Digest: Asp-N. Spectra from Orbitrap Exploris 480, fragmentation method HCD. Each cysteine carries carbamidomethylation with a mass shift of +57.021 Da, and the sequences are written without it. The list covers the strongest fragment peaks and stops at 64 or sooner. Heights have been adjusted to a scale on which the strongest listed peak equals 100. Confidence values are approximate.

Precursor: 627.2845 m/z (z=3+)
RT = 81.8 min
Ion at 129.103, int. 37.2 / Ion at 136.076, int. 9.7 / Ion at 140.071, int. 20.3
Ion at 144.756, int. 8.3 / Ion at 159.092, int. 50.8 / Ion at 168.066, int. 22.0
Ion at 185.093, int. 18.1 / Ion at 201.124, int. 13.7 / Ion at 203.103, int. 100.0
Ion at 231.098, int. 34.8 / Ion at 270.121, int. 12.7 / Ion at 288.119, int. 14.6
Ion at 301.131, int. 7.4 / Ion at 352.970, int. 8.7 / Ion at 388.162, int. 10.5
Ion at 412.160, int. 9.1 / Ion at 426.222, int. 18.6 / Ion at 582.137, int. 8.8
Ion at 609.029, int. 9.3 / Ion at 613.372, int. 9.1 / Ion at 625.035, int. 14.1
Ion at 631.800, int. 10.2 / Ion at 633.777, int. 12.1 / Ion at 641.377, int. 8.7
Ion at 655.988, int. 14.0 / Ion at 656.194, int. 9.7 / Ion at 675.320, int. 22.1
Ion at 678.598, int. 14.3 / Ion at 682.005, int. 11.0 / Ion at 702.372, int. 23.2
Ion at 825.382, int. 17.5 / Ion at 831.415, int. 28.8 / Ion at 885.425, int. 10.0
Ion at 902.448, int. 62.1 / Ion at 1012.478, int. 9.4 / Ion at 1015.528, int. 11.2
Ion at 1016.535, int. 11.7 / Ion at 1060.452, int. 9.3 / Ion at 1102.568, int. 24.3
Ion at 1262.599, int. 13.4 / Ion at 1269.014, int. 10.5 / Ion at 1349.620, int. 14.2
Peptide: TEGGWSCSLAEYIRHN - 0.99
Modifications: only the fixed ones; Elemental formula: C80H118N24O27S; Theoretical neutral mass: 1878.8319 Da; Precursor error: -0.1 ppm; Share of listed intensity explained: 66%; Backbone bonds with an ion: 11 of 15; Precursor neutral mass: 1878.832 Da; Cleavage: one end was not made by the enzyme
Fragment ions: 136.076 [imm(Y)]; 159.092 [imm(W)]; 201.124 [internal SL]; 203.103 [a(2)+]; 231.098 [b(2)+]; 270.121 [y(2)+]; 288.119 [b(3)+]; 301.131 [internal GGW]; 388.162 [internal GGWS]; 426.222 [y(3)+]; 631.800 [y(10)++]; 675.320 [y(11)++]; 702.372 [y(5)+]; 825.382 [y(14)++]; 831.415 [y(6)+]; 885.425 [y(7)-NH3+]; 902.448 [y(7)+]; 1015.528 [y(8)+]; 1016.535 [y(8)+ isotope]; 1102.568 [y(9)+]; 1262.599 [y(10)+]; 1349.620 [y(11)+]